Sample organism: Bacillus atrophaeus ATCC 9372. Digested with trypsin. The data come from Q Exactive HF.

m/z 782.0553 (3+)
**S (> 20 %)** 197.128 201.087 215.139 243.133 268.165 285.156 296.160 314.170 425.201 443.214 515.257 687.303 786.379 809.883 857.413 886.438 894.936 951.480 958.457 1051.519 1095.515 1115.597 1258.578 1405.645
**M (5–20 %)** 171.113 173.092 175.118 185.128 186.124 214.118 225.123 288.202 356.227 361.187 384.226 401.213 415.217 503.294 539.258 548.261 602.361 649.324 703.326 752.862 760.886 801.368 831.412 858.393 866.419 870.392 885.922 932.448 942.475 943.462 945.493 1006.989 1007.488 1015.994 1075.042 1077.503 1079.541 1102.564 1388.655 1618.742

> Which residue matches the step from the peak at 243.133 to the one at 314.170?
Difference 71.037, in line with alanine (A) (residue mass 71.037).

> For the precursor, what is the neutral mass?
Using (m/z − 1.00728) × 3, the mass is 2343.144 Da.

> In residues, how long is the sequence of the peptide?
Residues: 21.

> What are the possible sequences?
ELAEIGINVFYHTAVGDNPER
Conf.: 99%

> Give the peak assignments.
[(175.118, "y1"), (401.213, "y3"), (515.257, "y4"), (687.303, "y6"), (786.379, "y7"), (857.413, "y8"), (958.457, "y9"), (1095.515, "y10"), (548.261, "y10^2"), (1258.578, "y11"), (1405.645, "y12"), (703.326, "y12^2"), (752.862, "y13^2"), (809.883, "y14^2"), (866.419, "y15^2"), (894.936, "y16^2"), (951.480, "y17^2"), (1015.994, "y18^2"), (1051.519, "y19^2"), (243.133, "b2"), (314.170, "b3"), (443.214, "b4"), (1077.503, "y10-H2O"), (539.258, "y10-H2O^2"), (801.368, "y14-NH3^2"), (885.922, "y16-H2O^2"), (942.475, "y17-H2O^2"), (1006.989, "y18-H2O^2"), (1007.488, "y18-NH3^2"), (225.123, "b2-H2O"), (296.160, "b3-H2O"), (425.201, "b4-H2O"), (215.139, "a2"), (415.217, "a4"), (171.113, "internal-IG"), (173.092, "internal-TA"), (185.128, "internal-LA"), (186.124, "internal-NV-CO"), (201.087, "internal-AE"), (214.118, "internal-NV"), (285.156, "internal-GIN"), (361.187, "internal-NVF"), (384.226, "internal-GINV")]

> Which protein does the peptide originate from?
Putative competence-damage inducible protein (cinA, A0ABM5LWH1), residues 32 to 52.

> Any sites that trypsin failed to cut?
There are none.

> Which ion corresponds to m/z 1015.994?
m/z 1015.994, ion y18^2, the last 18 residues (EIGINVFYHTAVGDNPER), charge 2+.